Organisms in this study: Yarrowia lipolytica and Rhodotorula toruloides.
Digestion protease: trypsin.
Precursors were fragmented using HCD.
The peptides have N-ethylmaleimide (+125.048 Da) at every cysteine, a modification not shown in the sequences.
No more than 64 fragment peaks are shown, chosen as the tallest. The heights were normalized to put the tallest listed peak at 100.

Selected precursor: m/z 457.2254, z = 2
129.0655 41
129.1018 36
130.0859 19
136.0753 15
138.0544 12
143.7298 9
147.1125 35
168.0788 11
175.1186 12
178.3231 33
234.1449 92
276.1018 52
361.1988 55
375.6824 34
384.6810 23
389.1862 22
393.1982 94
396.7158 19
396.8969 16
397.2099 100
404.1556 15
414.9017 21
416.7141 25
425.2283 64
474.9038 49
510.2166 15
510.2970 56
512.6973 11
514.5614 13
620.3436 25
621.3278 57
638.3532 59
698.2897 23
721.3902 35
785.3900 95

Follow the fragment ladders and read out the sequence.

The precursor has m/z 457.2254 and charge 2+, which gives a neutral mass of 912.436 Da.

Reading the y ions from the C-terminus, with water plus a proton (19.018) as the start:
y1 147.1125: +128.0947 = K
y2 234.1449: +87.0324 = S
y3 397.2099: +163.0650 = Y
y4 510.2970: +113.0871 = L/I
y5 638.3532: +128.0562 = Q
y6 785.3900: +147.0368 = M(+15.99)
Intact peptide (MH+) less the final y ion: 128.05 = tentatively Q, or A + G, order unknown

Stepping through the b ions from the N-terminus, beginning from a proton (1.007):
b(n) 129.0655: +128.0582 = tentatively Q, or A + G, order unknown
b(n) 276.1018: +147.0363 = M(+15.99)
b(n) 404.1556: +128.0538 = Q

Combined: <gap 128.0582>M[+15.9949]QLYSK. These steps give only the mass of each gap. Leu and Ile weigh the same, so both are written L.

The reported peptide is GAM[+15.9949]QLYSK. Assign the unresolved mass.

128.0582 Da is GA, whose residues add up to 128.059.
Whole peptide: calculated 912.438 Da, measured 912.436.

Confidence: very high
Peak assignments: y1 at 147.1125, y2 at 234.1449, y3 at 397.2099, y4 at 510.2970, y5 at 638.3532, y6 at 785.3900, y6++ at 393.1982, b2 at 129.0655, b3 at 276.1018, b4 at 404.1556, y1-H2O at 129.1018, y1-NH3 at 130.0859, y5-H2O at 620.3436, y5-NH3 at 621.3278, y6-CH4SO at 721.3902, y6-CH4SO++ at 361.1988, y6-NH3++ at 384.6810, p-CH4SO++ at 425.2283, internal M[+15.9949]QL at 389.1862, immonium Y at 136.0753